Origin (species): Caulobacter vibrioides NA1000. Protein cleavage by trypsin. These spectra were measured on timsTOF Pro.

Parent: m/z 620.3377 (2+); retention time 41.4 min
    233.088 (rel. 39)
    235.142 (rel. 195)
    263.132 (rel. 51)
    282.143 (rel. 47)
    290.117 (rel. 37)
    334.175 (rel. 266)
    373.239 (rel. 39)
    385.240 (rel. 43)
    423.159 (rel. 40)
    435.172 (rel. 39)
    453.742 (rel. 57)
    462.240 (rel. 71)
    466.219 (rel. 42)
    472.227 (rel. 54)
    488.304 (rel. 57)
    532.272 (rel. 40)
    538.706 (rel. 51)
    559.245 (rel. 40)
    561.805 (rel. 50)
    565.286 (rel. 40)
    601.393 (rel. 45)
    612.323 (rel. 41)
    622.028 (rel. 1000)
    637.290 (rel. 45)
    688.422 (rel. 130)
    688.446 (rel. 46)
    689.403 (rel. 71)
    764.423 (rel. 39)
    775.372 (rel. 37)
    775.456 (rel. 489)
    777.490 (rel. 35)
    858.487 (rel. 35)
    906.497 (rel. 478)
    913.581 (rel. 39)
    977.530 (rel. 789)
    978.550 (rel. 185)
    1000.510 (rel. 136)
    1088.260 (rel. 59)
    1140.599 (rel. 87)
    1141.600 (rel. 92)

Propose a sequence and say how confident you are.
VYAMSSLILDK 0.99

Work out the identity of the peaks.
a2 at 235.142, internal AMS at 290.117, b3 at 334.175, y4 at 488.304, y10-H2O++ at 561.805, y5 at 601.393, y6 at 688.422, y7 at 775.456, y8 at 906.497, y9 at 977.530, y10 at 1140.599, y10 iso1 at 1141.600

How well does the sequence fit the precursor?
Calculation gives m/z 620.3363, hence an error of +2.2 ppm.